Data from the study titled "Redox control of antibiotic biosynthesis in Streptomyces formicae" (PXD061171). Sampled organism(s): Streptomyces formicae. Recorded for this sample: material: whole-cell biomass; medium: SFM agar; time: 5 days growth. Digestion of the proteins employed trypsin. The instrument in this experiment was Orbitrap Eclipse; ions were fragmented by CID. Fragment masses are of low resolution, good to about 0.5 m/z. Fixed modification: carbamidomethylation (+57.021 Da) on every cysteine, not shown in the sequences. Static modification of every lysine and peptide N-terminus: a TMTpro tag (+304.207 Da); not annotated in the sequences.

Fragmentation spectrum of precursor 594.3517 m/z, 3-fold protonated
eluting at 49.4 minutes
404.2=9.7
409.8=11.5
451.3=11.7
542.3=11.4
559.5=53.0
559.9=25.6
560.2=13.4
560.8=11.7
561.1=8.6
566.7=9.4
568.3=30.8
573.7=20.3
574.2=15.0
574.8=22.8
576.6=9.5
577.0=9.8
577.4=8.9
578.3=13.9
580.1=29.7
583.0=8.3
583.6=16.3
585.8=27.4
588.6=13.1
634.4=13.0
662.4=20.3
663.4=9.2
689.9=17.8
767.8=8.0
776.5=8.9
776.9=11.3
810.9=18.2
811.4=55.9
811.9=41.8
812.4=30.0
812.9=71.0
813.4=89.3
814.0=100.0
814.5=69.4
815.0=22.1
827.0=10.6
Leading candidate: VTEVTERPGGK [90%]
Calculated monoisotopic mass: 1780.0340 Da | Error: -0.4 ppm | Explained intensity: 9% | Organism: Streptomyces formicae | Observed mass: 1780.033 Da | Order not shown by the fragments: T2-E3, V4-E6, P8-G10
What each peak is: 404.2 (b1); 409.8 (y5++); 451.3 (y1); 588.6 (precursor-H2O+++); 634.4 (b3); 662.4 (y4); 663.4 (y4 13C)